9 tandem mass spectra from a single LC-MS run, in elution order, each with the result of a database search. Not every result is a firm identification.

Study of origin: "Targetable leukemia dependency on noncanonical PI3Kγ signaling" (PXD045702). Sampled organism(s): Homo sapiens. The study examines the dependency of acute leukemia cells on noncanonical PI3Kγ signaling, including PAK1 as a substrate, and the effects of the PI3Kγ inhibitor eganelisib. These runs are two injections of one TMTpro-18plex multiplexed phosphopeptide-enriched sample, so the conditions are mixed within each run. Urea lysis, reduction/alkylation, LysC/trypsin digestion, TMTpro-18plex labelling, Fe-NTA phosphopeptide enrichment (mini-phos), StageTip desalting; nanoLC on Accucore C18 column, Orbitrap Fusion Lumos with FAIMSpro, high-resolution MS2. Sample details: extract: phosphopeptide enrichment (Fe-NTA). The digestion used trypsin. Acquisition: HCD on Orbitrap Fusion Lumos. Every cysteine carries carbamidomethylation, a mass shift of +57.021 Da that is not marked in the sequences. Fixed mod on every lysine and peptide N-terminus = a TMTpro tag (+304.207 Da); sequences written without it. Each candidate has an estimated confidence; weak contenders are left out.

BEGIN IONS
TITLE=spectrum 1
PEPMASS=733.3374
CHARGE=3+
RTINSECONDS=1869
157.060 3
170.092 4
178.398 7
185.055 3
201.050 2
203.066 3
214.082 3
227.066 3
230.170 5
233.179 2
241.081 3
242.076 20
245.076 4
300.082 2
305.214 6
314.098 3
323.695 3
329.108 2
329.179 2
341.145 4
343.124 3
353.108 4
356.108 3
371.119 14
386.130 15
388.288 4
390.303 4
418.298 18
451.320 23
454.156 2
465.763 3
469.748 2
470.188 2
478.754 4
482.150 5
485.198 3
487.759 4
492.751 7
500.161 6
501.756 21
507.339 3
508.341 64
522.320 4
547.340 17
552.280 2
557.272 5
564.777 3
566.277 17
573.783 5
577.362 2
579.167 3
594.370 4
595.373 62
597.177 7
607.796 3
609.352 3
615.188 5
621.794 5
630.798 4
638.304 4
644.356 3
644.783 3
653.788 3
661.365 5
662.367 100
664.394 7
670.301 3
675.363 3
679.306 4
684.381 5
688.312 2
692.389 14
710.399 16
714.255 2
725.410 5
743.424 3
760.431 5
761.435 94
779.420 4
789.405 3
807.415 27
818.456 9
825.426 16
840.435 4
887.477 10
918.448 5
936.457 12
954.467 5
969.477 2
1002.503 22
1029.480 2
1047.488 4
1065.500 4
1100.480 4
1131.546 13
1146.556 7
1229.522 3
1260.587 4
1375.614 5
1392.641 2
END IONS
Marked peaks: no assignments
Candidate: not identified

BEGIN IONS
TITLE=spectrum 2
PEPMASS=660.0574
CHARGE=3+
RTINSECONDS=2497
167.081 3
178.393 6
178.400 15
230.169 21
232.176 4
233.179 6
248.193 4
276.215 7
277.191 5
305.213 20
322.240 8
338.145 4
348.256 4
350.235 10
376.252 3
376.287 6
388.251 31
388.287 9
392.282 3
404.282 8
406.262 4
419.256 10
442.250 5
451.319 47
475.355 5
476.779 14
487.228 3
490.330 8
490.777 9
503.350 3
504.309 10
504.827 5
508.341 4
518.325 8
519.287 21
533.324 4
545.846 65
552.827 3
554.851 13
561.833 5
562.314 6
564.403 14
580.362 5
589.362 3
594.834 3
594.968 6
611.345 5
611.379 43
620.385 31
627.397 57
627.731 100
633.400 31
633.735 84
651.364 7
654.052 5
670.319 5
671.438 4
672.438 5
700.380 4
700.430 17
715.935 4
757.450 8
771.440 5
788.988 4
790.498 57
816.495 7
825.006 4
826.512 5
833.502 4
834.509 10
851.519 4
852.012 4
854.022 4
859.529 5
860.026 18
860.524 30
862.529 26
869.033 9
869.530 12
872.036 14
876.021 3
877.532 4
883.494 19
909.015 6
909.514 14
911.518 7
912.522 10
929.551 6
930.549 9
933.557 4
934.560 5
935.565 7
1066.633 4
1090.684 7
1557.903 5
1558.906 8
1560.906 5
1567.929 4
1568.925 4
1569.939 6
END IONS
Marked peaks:
451.32	y1 +K
564.40	y2 +L
790.50	y4 +PE
419.26	b1 +N
518.33	b2 +V
594.83	b5 2+ +GKT(+79.97)
1090.68	b5-H3PO4
545.85	b5-H3PO4 2+
490.33	a2
627.40	prec-H3PO4 3+
654.05	prec-H2O 3+
305.21	intact tag
627.73	prec-H3PO4 3+ iso1
Candidate: NVGKT(+79.97)PELK
Certainty: 65%

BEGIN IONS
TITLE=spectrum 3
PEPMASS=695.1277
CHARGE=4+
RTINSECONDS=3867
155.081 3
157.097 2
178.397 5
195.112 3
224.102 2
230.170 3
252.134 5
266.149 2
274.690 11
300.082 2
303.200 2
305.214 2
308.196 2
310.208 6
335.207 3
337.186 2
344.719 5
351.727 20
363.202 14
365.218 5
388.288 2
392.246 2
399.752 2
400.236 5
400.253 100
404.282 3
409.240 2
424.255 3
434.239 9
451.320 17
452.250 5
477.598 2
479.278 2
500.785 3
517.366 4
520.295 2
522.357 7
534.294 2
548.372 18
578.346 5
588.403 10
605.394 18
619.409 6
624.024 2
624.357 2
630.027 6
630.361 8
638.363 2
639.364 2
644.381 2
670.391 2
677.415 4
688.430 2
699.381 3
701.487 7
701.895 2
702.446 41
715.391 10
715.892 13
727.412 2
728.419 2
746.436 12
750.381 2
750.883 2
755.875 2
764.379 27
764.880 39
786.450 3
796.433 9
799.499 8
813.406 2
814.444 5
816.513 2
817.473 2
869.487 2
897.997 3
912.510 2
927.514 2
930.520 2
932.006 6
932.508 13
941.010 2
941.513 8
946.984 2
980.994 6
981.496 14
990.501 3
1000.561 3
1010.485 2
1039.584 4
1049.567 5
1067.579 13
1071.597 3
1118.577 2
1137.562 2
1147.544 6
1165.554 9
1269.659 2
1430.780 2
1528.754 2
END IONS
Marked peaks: no assignments
Candidate: unassigned

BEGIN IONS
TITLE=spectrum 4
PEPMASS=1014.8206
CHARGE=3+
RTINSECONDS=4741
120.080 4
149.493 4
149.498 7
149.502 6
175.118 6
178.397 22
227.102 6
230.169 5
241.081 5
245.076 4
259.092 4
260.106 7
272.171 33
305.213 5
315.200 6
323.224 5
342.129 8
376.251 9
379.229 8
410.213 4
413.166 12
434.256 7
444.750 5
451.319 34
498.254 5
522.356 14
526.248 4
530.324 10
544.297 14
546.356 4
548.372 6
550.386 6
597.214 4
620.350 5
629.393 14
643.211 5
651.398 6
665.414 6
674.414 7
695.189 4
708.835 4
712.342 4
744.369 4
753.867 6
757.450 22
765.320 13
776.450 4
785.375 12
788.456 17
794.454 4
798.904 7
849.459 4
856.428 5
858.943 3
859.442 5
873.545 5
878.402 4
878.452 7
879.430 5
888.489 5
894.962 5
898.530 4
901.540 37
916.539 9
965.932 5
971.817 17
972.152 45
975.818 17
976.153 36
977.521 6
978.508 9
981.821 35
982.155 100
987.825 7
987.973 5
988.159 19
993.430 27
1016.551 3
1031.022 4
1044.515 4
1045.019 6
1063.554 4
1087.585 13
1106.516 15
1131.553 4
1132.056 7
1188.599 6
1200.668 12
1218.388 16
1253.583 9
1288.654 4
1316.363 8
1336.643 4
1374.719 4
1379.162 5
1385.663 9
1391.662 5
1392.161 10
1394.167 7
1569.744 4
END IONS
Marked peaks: no assignments
Candidate: unassigned

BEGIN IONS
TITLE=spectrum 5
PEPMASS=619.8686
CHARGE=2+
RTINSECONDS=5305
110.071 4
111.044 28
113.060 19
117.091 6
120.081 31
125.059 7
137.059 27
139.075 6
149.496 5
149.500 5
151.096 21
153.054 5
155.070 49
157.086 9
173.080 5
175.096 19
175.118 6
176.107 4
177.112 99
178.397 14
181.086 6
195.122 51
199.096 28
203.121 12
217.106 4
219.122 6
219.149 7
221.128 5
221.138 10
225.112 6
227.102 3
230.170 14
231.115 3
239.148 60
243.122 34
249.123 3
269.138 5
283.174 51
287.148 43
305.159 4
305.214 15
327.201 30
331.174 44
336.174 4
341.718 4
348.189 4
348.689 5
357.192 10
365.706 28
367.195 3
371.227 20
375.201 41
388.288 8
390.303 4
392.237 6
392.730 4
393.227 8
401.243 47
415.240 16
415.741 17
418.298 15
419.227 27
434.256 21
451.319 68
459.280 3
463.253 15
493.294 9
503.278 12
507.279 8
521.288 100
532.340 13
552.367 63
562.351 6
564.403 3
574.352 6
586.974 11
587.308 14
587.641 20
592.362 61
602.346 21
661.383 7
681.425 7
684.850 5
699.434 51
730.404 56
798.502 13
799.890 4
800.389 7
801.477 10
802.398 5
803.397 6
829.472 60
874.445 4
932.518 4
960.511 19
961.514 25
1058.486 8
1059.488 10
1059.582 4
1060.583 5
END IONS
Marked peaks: no assignments
Candidate: no peptide assigned

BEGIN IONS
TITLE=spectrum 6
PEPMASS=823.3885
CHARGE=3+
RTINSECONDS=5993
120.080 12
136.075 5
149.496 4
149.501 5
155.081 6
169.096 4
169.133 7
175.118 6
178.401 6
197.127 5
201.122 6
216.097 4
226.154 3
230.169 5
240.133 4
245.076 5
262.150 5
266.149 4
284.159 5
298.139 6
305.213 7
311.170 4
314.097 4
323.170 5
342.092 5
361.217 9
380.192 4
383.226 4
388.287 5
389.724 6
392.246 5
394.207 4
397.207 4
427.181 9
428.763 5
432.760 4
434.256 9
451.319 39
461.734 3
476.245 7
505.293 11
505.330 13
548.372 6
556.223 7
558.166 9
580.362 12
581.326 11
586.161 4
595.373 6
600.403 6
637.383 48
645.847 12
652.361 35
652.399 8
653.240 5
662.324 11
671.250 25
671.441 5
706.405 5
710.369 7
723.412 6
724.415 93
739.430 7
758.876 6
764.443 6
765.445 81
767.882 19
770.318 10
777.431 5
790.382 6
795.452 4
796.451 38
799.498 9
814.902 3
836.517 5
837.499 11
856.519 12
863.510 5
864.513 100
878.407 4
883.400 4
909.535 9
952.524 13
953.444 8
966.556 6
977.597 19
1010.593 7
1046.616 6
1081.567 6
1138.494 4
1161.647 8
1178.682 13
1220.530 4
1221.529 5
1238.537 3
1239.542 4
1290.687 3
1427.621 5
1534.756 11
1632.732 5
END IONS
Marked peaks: no assignments
Candidate: unidentified

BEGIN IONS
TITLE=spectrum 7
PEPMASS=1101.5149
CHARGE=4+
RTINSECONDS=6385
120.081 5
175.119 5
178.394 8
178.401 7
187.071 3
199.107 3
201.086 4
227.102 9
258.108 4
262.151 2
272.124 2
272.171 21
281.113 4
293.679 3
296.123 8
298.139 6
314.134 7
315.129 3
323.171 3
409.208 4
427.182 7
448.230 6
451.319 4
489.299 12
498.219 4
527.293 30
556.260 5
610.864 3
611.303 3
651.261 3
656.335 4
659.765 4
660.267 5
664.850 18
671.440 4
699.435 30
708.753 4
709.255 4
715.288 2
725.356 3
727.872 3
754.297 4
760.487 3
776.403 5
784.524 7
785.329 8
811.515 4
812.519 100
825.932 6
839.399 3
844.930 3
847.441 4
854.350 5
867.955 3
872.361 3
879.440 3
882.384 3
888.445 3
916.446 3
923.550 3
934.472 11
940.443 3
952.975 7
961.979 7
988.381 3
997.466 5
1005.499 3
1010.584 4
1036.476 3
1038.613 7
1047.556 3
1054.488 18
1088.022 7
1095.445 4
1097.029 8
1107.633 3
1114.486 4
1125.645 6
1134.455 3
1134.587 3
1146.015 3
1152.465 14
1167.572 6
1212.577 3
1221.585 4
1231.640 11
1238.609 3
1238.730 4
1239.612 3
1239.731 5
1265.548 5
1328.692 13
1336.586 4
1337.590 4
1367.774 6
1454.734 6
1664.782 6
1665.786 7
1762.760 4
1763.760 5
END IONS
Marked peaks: no assignments
Candidate: unassigned

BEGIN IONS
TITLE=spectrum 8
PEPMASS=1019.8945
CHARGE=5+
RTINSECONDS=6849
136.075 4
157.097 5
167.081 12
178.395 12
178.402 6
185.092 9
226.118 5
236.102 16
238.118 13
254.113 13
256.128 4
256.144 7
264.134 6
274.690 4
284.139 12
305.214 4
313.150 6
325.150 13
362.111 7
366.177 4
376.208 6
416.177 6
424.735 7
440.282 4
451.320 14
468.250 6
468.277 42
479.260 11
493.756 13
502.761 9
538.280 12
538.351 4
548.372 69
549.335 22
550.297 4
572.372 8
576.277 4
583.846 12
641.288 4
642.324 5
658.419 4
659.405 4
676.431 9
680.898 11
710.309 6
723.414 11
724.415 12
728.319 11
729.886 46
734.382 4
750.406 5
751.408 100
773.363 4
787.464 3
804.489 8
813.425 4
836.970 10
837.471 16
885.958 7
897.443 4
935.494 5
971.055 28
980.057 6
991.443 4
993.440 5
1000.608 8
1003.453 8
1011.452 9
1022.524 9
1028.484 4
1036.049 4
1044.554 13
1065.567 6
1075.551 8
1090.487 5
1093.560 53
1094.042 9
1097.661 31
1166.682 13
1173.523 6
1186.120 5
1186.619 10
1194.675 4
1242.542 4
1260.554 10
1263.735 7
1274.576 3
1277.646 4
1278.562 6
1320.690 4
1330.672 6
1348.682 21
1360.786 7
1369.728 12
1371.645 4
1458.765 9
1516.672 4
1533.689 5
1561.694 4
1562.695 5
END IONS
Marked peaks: no assignments
Candidate: not identified

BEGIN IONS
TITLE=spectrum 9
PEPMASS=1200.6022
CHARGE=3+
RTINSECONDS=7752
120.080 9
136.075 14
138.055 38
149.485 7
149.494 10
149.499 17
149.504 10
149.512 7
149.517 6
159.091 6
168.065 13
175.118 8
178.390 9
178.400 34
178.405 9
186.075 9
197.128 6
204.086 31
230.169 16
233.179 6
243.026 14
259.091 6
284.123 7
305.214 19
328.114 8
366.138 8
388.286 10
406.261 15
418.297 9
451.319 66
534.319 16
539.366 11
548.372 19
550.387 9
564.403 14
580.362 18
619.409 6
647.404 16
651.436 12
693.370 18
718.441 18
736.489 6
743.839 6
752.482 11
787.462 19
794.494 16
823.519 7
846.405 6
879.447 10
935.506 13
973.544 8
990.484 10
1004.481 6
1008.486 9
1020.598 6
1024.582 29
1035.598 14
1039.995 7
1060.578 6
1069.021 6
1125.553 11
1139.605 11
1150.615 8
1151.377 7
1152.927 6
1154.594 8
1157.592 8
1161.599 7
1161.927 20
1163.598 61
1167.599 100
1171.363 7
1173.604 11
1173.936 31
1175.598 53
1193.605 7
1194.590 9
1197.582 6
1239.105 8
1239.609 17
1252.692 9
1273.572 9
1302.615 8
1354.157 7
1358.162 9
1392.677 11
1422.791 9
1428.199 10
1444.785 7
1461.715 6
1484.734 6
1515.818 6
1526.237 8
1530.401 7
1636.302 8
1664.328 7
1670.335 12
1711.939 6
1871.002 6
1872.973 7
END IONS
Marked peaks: no assignments
Candidate: no confident match